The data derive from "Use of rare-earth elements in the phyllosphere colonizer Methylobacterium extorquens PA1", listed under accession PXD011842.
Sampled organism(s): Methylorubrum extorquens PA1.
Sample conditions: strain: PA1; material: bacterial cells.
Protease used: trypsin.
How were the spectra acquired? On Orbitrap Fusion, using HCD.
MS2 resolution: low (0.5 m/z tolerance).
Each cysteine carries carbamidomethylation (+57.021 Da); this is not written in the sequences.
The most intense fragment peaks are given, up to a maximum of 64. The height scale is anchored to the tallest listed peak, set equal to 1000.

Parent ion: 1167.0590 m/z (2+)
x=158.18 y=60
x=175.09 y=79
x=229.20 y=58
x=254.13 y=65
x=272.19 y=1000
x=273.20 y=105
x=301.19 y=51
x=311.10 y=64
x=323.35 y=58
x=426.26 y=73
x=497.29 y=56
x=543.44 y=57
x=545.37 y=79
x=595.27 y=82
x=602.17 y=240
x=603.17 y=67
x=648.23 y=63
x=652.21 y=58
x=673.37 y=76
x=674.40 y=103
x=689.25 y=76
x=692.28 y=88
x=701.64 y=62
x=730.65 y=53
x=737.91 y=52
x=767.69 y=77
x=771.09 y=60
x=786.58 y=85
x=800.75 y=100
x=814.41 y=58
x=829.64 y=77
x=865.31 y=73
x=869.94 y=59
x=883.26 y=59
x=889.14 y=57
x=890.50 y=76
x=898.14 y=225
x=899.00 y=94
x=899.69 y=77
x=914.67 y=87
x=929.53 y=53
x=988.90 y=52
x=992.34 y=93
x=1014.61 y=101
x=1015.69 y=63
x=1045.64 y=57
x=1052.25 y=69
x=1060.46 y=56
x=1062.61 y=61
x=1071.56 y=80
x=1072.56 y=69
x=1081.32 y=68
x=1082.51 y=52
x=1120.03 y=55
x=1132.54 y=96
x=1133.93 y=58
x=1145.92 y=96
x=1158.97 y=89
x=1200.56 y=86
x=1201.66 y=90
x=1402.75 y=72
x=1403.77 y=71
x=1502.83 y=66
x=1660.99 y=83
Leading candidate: VGATSGSANSVMAEDGLLAGASDPR
Chance of being right: 0.90
Mods: none; Cleavages seen: 11 of 24; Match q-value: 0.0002; Order not fixed by the main ion series: V1-V11, D15-G16, A21-D23
Ions assigned:
272.19  y2
602.17  y6
1158.97  prec-NH3^2
914.67  b11-NH3
1200.56  y12
786.58  y8
1660.99  b18
1071.56  y11
175.09  y1
545.37  y5
899.69  y9
673.37  y7
1402.75  y14
1403.77  y14 iso1
1072.56  y11 iso1
603.17  y6 iso1
254.13  y2-H2O
311.10  b4-H2O
1062.61  b12
158.18  y1-NH3
814.41  b10-H2O
301.19  a4